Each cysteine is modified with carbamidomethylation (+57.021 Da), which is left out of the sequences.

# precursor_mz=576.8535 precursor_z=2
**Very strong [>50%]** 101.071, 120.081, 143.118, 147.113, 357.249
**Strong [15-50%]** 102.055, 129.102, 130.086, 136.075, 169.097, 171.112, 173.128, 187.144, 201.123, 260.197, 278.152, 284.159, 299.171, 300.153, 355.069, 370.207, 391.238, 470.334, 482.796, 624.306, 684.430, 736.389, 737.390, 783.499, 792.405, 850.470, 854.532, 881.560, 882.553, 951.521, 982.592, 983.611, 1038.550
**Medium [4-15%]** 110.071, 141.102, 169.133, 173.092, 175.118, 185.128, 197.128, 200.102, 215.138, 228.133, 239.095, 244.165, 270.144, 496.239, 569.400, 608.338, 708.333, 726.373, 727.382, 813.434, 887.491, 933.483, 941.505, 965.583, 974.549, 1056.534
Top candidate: AVQAVDVIPLK
Certainty: firm, 99%
Runners-up: nothing close
Chemical formula: C53H93N13O15 | Calculated mass: 1151.6914 Da | Intensity explained: 41% | Bonds covered: 9 of 10 | Neutral mass: 1151.692 Da
Annotated peaks:
147.113 → y1 +K
260.197 → y2 +L
357.249 → y3 +P
470.334 → y4 +I
569.400 → y5 +V
684.430 → y6 +D
783.499 → y7 +V
854.532 → y8 +A
982.592 → y9 +Q
171.112 → b2 +AV
299.171 → b3 +Q
370.207 → b4 +A
129.102 → y1-18
130.086 → y1-17
482.796 → y9-18^2
143.118 → a2
101.071 → imm(Q)

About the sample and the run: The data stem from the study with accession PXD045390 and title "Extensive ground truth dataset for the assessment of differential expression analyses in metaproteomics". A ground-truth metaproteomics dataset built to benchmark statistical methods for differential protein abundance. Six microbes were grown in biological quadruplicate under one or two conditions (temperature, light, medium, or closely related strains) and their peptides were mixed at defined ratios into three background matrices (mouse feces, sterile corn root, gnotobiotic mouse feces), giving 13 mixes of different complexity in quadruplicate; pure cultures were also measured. Peptides were produced with trypsin as the protease. Acquired on Orbitrap Exploris 480 with HCD.